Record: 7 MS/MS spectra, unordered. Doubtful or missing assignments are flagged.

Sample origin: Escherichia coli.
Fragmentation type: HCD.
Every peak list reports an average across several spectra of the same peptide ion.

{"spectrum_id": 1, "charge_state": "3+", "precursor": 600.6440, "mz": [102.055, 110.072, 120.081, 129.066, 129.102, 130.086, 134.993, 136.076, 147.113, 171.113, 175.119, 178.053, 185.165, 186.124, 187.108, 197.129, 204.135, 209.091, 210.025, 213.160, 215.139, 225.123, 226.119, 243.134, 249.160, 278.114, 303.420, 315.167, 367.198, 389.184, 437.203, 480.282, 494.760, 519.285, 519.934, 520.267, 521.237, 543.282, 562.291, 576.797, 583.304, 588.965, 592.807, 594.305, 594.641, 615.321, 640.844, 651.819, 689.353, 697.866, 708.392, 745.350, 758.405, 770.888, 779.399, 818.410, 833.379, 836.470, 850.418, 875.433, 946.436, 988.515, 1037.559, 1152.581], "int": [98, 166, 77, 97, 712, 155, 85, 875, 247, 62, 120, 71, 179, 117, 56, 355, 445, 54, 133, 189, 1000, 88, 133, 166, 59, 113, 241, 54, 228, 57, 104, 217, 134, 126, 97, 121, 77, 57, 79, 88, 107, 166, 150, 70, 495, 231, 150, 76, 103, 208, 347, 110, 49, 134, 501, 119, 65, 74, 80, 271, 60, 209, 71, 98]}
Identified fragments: 147.113 (y1), 204.135 (y2), 367.198 (y3), 480.282 (y4), 708.392 (y6), 1037.559 (y9), 519.285 (y9++), 1152.581 (y10), 576.797 (y10++), 640.844 (y11++), 697.866 (y12++), 779.399 (y13++), 519.934 (y13+++), 243.134 (b2), 129.102 (y1-H2O), 130.086 (y1-NH3), 186.124 (y2-H2O), 187.108 (y2-NH3), 689.353 (y12-NH3++), 770.888 (y13-NH3++), 225.123 (b2-H2O), 745.350 (b6-H2O), 946.436 (b8-H2O), 594.305 (b10-H2O++), 651.819 (b11-H2O++), 818.410 (b14-H2O++), 102.055 (a1), 215.139 (a2), 594.641 (p-H2O+++), 278.114 (int. YN), 521.237 (int. YNKD), 136.076 (imm Y), 520.267 (y13+++ isotope)
Candidate peptides:
  EIYNKDSNKLDLYGK - high, 99%
Monoisotopic mass: 1798.9101 Da | Organism: Escherichia coli | Stretches of unproven order: E1-I2, S7-K9, L10-D11

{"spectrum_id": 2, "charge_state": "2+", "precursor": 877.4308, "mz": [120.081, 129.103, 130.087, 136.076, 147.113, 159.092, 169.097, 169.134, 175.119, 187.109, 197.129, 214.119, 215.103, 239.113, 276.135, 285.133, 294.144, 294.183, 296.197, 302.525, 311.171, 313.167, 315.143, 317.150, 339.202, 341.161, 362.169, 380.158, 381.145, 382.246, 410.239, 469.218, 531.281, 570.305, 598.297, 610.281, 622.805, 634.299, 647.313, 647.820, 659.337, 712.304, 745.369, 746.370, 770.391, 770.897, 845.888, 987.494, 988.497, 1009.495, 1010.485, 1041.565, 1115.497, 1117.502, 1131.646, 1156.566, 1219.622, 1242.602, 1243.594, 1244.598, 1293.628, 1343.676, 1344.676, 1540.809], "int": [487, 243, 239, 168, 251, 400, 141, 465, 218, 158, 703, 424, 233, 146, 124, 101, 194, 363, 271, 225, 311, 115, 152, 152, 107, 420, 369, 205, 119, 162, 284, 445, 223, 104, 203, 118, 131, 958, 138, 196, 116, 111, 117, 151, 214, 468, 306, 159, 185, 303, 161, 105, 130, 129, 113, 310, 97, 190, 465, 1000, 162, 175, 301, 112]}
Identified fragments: 147.113 (y1), 294.183 (y2), 610.281 (y5), 1009.495 (y9), 1156.566 (y10), 1293.628 (y11), 647.313 (y11++), 770.391 (y13++), 215.103 (b2), 362.169 (b3), 598.297 (b5), 745.369 (b6), 129.103 (y1-H2O), 130.087 (y1-NH3), 187.109 (a2), 570.305 (a5), 120.081 (imm F), 647.820 (y11++ isotope), 1010.485 (y9 isotope)
Candidate peptides:
  DVFVHFSAIQSNDFK - high, 99%
Monoisotopic mass: 1752.8471 Da | Organism: Escherichia coli | Stretches of unproven order: D1-V2, S7-Q10, S11-D13

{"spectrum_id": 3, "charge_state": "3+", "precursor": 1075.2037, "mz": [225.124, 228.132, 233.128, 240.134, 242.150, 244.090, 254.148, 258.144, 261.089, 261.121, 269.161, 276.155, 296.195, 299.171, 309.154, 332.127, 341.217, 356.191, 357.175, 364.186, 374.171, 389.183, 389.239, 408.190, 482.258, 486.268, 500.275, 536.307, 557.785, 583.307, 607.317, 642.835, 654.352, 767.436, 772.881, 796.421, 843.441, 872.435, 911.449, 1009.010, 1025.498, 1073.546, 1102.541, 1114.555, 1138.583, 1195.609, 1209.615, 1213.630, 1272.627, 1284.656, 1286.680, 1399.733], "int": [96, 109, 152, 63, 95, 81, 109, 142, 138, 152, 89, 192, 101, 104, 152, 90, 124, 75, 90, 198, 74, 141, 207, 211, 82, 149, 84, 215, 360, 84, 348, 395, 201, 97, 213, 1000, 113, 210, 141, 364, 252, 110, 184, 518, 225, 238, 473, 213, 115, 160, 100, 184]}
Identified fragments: 276.155 (y2), 389.239 (y3), 536.307 (y4), 796.421 (y6), 911.449 (y7), 1025.498 (y8), 1138.583 (y9), 1209.615 (y10), 872.435 (b8), 1114.555 (b10), 557.785 (b10++), 1213.630 (b11), 607.317 (b11++), 1284.656 (b12), 642.835 (b12++), 772.881 (b14++), 258.144 (y2-H2O), 225.124 (b2-H2O), 1195.609 (b11-H2O), 228.132 (int. LN), 233.128 (int. PY-CO), 261.089 (int. ME), 261.121 (int. PY), 299.171 (int. ALN), 332.127 (int. AME), 374.171 (int. MEL), 408.190 (int. PYF)
Candidate peptides:
  ELGTKDDLLEVAMELEN[Deamidated]IALNDPYFIEK - fairly high, 90%
Monoisotopic mass: 3222.5894 Da | Organism: Escherichia coli | Stretches of unproven order: E1-L8, L9-E10, M13-E14, L15-I18, P23-Y24, E27-K28

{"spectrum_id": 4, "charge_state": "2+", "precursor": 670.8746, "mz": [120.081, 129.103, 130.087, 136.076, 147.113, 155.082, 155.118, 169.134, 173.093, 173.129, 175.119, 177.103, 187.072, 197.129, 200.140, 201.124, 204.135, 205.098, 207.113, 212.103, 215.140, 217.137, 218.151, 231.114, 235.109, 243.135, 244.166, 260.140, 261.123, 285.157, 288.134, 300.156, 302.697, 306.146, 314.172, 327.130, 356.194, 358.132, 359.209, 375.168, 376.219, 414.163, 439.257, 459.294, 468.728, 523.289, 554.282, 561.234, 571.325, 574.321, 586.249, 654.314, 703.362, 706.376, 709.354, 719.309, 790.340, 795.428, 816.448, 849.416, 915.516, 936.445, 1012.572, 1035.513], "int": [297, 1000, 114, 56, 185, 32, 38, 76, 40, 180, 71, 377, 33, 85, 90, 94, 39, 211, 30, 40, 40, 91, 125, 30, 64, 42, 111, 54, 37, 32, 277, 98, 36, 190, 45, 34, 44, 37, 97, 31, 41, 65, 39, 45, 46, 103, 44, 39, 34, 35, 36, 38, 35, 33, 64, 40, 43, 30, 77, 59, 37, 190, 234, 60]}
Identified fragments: 147.113 (y1), 218.151 (y2), 459.294 (y4), 574.321 (y5), 703.362 (y6), 816.448 (y7), 915.516 (y8), 1012.572 (y9), 129.103 (y1-H2O), 130.087 (y1-NH3), 200.140 (y2-H2O), 201.124 (y2-NH3), 173.093 (a2)
Candidate peptides:
  EAKPVLEDQLAK - high, 99%
Monoisotopic mass: 1339.7347 Da | Organism: Escherichia coli | Stretches of unproven order: E1-K3, Q9-L10

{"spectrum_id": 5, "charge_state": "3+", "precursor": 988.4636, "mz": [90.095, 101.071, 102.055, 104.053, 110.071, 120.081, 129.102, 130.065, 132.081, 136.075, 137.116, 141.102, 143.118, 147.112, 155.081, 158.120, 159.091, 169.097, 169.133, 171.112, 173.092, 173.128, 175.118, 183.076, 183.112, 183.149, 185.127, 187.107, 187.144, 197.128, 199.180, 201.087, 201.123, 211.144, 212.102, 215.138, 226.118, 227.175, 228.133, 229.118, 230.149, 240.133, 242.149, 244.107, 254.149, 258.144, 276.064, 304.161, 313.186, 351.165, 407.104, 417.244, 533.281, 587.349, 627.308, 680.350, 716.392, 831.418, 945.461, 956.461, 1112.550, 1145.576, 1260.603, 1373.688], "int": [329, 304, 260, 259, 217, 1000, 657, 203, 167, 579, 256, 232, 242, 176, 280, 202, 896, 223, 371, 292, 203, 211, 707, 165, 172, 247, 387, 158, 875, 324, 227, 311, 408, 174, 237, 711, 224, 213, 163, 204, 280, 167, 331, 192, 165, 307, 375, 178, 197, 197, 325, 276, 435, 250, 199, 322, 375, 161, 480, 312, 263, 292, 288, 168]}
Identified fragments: 175.118 (y1), 304.161 (y2), 417.244 (y3), 587.349 (y5), 716.392 (y6), 831.418 (y7), 945.461 (y8), 1145.576 (y10), 1260.603 (y11), 1373.688 (y12), 201.087 (b2), 183.076 (b2-H2O), 102.055 (a1), 173.092 (a2), 242.149 (int. LAG), 407.104 (int. MC[Carbamidomethyl]D), 104.053 (imm M), 159.091 (imm W)
Candidate peptides:
  EAEAKELAGWMC[Carbamidomethyl]DVLDSINDEAVIER - fairly high, 90%
Monoisotopic mass: 2962.3688 Da | Organism: Escherichia coli | Stretches of unproven order: E1-A2, E3-V14, S17-I18, A22-V23

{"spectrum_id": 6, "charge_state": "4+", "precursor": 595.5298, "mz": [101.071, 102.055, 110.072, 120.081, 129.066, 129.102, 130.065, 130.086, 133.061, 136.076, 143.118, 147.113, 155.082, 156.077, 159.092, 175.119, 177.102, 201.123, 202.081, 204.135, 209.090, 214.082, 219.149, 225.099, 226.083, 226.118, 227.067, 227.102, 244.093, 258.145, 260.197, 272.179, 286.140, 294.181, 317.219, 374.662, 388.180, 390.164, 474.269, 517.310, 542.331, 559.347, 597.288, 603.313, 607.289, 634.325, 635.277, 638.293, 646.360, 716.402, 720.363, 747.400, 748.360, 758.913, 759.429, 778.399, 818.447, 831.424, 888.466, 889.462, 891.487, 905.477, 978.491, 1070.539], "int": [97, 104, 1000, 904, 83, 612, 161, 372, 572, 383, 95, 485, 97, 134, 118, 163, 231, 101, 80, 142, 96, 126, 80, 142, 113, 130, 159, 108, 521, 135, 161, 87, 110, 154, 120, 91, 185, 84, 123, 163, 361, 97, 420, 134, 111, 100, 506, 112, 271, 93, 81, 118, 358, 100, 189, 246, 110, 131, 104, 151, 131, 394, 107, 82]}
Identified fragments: 147.113 (y1), 204.135 (y2), 317.219 (y3), 542.331 (y5), 244.093 (b2), 129.102 (y1-H2O), 130.086 (y1-NH3), 226.083 (b2-H2O), 227.067 (b2-NH3), 101.071 (imm Q), 110.072 (imm H), 120.081 (imm F), 136.076 (imm Y)
Candidate peptides:
  DQVAFFHGC[Carbamidomethyl]FVN[Deamidated]YNHPQLGK - low, 50%
  DQVAFFHGC[Carbamidomethyl]FVNYN[Deamidated]HPQLGK - low, 40%
Organism: Escherichia coli

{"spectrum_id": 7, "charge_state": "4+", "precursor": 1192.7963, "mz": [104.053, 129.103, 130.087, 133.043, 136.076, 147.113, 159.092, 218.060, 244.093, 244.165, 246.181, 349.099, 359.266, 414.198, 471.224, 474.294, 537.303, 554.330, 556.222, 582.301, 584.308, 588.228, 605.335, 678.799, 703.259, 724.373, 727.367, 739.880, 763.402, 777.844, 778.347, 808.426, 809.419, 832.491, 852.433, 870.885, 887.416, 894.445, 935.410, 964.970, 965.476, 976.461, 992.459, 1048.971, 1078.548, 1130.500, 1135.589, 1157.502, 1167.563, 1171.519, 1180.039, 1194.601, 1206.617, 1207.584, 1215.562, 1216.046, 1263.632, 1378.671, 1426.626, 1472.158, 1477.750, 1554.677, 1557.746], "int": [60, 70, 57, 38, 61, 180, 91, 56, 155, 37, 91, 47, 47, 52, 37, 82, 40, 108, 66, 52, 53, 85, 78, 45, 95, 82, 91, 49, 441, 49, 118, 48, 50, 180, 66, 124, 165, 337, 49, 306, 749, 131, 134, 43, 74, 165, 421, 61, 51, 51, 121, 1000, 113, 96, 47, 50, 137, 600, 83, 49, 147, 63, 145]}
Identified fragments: 147.113 (y1), 246.181 (y2), 359.266 (y3), 474.294 (y4), 605.335 (y5), 763.402 (y7), 894.445 (y8), 965.476 (y9), 1135.589 (y11), 1206.617 (y12), 1263.632 (y13), 1378.671 (y14), 1477.750 (y15), 244.093 (b2), 588.228 (b5), 703.259 (b6), 1426.626 (b13), 1554.677 (b14), 777.844 (b14++), 870.885 (b15++), 935.410 (b16++), 1048.971 (b18++), 1130.500 (b19++), 1180.039 (b20++), 1215.562 (b21++), 129.103 (y1-H2O), 130.087 (y1-NH3), 1171.519 (b20-NH3++), 218.060 (int. GC[Carbamidomethyl]), 349.099 (int. GC[Carbamidomethyl]M), 582.301 (int. PREAQ), 104.053 (imm M), 133.043 (imm C(cam)), 136.076 (imm Y), 159.092 (imm W), 1216.046 (b21++ isotope)
Candidate peptides:
  DQSQEDPREAQAAQWELNYVALDGN[Deamidated]IGC[Carbamidomethyl]MVN[Deamidated]GAGLAMGTMDIVK - fairly high, 95%
Monoisotopic mass: 4767.1561 Da | Organism: Escherichia coli | Stretches of unproven order: D1-Q2, S3-E5, P7-A13, L17-N18, L22-M29, G34-L35, G38-T39